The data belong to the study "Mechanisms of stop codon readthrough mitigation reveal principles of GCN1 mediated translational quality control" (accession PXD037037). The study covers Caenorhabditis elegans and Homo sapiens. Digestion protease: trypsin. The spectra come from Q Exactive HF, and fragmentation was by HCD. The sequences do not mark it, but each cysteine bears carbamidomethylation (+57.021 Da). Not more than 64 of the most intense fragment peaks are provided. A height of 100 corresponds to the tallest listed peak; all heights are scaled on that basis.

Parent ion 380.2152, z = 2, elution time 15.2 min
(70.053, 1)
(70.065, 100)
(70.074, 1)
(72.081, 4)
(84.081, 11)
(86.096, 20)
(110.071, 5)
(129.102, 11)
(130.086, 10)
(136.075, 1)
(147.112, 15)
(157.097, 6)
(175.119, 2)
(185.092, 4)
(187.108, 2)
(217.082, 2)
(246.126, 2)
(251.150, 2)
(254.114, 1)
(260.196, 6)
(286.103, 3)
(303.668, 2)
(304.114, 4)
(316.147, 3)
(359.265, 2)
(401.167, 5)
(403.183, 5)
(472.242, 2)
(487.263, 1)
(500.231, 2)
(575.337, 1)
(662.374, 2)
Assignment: PSSEVIK - 0.75 / something unlisted - 0.25
Measured neutral mass: 758.416 Da
What each peak is: Imm-P = 70.065, Imm-V = 72.081, Imm-K-NH3 = 84.081, Imm-L/I = 86.096, y1-H2O = 129.102, y1-NH3 = 130.086, y1 = 147.112, a2 = 157.097, b2 = 185.092, internal-SE = 217.082, b3-H2O = 254.114, y2 = 260.196, internal-SSE-H2O = 286.103, internal-SSE = 304.114, internal-SEV = 316.147, y3 = 359.265, b4 = 401.167, internal-SSEV = 403.183, a5 = 472.242, b5 = 500.231, y5 = 575.337, y6 = 662.374